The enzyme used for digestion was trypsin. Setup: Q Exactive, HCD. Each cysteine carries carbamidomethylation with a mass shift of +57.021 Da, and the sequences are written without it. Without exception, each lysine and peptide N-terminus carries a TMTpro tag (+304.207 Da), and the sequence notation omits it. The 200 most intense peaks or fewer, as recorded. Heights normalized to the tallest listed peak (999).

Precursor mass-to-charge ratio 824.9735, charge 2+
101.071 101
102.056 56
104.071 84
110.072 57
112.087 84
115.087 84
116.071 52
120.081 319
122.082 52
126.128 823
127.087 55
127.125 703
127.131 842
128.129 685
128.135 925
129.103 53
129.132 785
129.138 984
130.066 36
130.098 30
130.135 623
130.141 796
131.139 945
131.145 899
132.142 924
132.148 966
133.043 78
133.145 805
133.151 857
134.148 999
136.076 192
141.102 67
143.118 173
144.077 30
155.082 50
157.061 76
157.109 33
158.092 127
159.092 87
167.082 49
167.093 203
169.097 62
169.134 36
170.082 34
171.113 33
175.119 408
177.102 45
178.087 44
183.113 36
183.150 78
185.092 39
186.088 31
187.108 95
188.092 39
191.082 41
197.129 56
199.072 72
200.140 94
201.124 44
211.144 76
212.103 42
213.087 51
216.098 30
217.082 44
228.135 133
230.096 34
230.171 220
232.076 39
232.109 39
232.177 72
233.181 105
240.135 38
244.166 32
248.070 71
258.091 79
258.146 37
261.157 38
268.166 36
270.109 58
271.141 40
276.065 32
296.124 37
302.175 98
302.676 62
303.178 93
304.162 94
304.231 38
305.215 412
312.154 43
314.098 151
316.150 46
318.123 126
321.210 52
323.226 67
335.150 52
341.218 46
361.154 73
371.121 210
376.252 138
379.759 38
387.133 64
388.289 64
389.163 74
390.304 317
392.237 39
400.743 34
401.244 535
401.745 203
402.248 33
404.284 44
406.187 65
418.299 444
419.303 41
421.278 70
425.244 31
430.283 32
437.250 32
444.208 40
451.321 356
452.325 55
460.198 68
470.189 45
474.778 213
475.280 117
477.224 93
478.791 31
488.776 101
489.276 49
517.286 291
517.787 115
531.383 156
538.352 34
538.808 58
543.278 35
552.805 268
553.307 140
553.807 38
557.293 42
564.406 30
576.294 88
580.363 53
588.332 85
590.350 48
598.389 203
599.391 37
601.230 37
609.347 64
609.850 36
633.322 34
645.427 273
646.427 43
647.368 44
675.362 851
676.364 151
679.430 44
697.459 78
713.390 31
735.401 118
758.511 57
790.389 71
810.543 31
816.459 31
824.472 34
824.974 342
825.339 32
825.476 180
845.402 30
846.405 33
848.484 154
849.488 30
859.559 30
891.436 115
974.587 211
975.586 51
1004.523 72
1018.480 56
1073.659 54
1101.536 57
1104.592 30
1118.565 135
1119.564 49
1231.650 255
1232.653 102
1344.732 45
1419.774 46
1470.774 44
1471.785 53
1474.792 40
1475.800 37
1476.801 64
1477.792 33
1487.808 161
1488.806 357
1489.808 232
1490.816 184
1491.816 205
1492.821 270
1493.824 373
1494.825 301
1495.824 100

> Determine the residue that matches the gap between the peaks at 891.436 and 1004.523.
The gap amounts to 113.087; the matching residue is leucine or isoleucine (L/I) at residue mass 113.084.

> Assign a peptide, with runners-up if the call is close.
ILNITDVVAACR
Est. probability: 99%
Alternatives: none in contention

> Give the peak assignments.
134.148 reporter ion, 129.138 reporter ion, 132.148 reporter ion, 131.139 reporter ion, 128.135 reporter ion, 132.142 reporter ion, 131.145 reporter ion, 133.151 reporter ion, 675.362 y6, 127.131 reporter ion, 126.128 reporter ion, 133.145 reporter ion, 130.141 reporter ion, 129.132 reporter ion, 127.125 reporter ion, 128.129 reporter ion, 130.135 reporter ion, 418.299 b1, 305.215 tag ion, 175.119 y1, 824.974 p++, 390.304 a1, 645.427 b3, 1231.650 y11, 974.587 b6, 825.476 p++ 13C, 531.383 b2, 676.364 y6 13C, 1118.565 y10, 158.092 y1-NH3, 318.123 y2-NH3, 891.436 y8, 1232.653 y11 13C, 477.224 y4, 576.294 y5, 112.087 immonium R-NH3, 133.043 immonium C(cam), 389.163 y3-NH3, 1004.523 y9, 790.389 y7, 460.198 y4-NH3, 406.187 y3, 1101.536 y10-NH3, 758.511 b4, 1073.659 b7, 335.150 y2, 975.586 b6 13C, 1119.564 y10 13C, 316.150 internal-TDV, 341.218 internal-LNI, 646.427 b3 13C, 419.303 b1 13C, 444.208 internal-NITD, 157.109 y1-H2O, 816.459 p-NH3++, 859.559 b5

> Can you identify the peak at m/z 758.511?
The identity of the m/z 758.511 peak is b4: the first 4 residues (ILNI), charge 1+.